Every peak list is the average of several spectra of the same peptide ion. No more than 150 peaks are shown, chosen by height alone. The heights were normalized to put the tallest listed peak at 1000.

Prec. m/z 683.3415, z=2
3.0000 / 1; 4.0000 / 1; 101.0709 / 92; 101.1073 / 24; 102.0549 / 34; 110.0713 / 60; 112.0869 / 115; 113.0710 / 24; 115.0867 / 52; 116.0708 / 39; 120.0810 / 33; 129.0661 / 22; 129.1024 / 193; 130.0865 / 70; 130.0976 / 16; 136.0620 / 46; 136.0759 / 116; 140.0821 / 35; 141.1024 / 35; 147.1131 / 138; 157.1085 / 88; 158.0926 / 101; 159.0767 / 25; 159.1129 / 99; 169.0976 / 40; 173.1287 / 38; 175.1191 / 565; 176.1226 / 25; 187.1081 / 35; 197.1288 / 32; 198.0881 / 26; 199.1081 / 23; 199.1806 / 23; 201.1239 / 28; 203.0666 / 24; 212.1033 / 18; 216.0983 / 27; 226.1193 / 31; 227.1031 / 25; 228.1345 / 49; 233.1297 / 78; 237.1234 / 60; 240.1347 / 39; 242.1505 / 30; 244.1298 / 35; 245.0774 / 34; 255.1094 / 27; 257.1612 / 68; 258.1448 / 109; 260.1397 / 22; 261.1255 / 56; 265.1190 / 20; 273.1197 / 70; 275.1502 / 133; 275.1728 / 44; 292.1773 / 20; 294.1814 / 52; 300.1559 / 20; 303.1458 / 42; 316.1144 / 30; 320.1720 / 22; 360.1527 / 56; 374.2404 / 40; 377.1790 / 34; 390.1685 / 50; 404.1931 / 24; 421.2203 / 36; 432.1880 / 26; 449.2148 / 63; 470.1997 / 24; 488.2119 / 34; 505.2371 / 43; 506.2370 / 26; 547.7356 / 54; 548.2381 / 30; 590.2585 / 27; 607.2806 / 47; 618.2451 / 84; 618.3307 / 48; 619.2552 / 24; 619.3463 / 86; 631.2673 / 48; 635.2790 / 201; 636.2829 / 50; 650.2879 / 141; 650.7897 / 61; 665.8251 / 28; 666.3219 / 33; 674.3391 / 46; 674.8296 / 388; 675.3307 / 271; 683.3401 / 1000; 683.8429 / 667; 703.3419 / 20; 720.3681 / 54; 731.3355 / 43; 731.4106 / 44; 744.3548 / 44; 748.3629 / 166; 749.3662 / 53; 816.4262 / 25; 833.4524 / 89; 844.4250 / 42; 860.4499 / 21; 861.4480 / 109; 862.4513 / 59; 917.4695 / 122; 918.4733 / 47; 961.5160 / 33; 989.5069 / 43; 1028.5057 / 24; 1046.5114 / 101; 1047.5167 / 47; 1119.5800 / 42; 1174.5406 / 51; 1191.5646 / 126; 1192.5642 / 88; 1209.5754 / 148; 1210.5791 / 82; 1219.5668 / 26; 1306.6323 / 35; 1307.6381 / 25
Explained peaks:
- 175.1191: y(1)
- 377.1790: y(3)
- 505.2371: y(4)
- 731.4106: y(6)
- 860.4499: y(7)
- 917.4695: y(8)
- 1046.5114: y(9)
- 1209.5754: y(10)
- 320.1720: b(2)
- 449.2148: b(3)
- 635.2790: b(5)
- 748.3629: b(6)
- 861.4480: b(7)
- 989.5069: b(8)
- 1191.5646: b(10)
- 157.1085: y(1)-H2O
- 158.0926: y(1)-NH3
- 273.1197: y(2)-NH3
- 360.1527: y(3)-NH3
- 1028.5057: y(9)-H2O
- 303.1458: b(2)-NH3
- 432.1880: b(3)-NH3
- 731.3355: b(6)-NH3
- 844.4250: b(7)-NH3
- 1174.5406: b(10)-NH3
- 292.1773: a(2)
- 421.2203: a(3)
- 607.2806: a(5)
- 720.3681: a(6)
- 833.4524: a(7)
- 961.5160: a(8)
- 674.3391: precursor-H2O²⁺
- 674.8296: precursor-NH3²⁺
- 683.3401: precursor²⁺
- 198.0881: int. QS-H2O
- 203.0666: int. SD
- 216.0983: int. QS
- 242.1505: int. IQ
- 300.1559: int. GEI
- 316.1144: int. EGE
- 101.0709: Imm-Q
- 102.0549: Imm-E
- 112.0869: Imm-R-NH3
- 136.0759: Imm-Y
- 176.1226: y(1)+i
- 506.2370: y(4)+i
- 636.2829: b(5)+i
- 675.3307: precursor-NH3²⁺+i
- 683.8429: precursor²⁺+i
- 749.3662: b(6)+i
- 862.4513: b(7)+i
- 918.4733: y(8)+i
- 1047.5167: y(9)+i
- 1192.5642: b(10)+i
- 1210.5791: y(10)+i
Potential peptides: {"RYEGEIIQSDR": 0.99}
Chemical formula: C57H92N18O21
Theoretical neutral mass: 1364.6684 Da
Explained intensity: 66%
Cleavages seen: 9 of 10
Source protein: Lactaldehyde dehydrogenase (aldA, P25553)
Organism: Escherichia coli

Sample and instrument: This one is from Escherichia coli. The fragmentation method was HCD.